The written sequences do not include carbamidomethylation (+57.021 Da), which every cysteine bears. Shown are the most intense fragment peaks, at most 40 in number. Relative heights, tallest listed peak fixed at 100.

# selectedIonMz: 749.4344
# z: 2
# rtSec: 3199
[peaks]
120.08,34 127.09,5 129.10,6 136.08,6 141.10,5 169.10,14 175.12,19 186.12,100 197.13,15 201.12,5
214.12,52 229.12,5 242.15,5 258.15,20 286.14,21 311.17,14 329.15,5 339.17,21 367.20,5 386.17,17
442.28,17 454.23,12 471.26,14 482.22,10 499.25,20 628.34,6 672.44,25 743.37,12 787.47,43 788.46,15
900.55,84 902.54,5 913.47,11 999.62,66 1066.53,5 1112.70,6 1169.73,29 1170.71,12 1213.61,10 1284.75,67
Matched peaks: 175.12 = y1, 672.44 = y6, 787.47 = y7, 900.55 = y8, 999.62 = y9, 1112.70 = y10, 1169.73 = y11, 1284.75 = y12, 214.12 = b2, 329.15 = b3, 386.17 = b4, 499.25 = b5, 482.22 = b5-NH3, 186.12 = a2, 471.26 = a5, 201.12 = internal LD-CO, 229.12 = internal LD, 286.14 = internal DGL
Ranking: {"NVDGLVLDTLAVIR": "99%"}
Molecular formula: C66H116N18O21 | Theoretical neutral mass: 1496.8562 Da | Mass error: -1.3 ppm | Explained intensity: 70% | Backbone bonds with an ion: 8 of 13 | From protein: RING finger and SPRY domain-containing protein 1 (RSPRY1, Q96DX4) | Protein positions: 99-112 | Organism: Homo sapiens | Observed mass: 1496.854 Da | Order not shown by the fragments: N1-V2, T9-I13

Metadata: The sample was taken from Homo sapiens. Sample details: run type: fraction series; strain: Hep3B; material: cells; health: hepatocellular carcinoma; method: Q Exactive, data-dependent LC-MS/MS; fraction: fraction 12. Fragment ions were generated by HCD.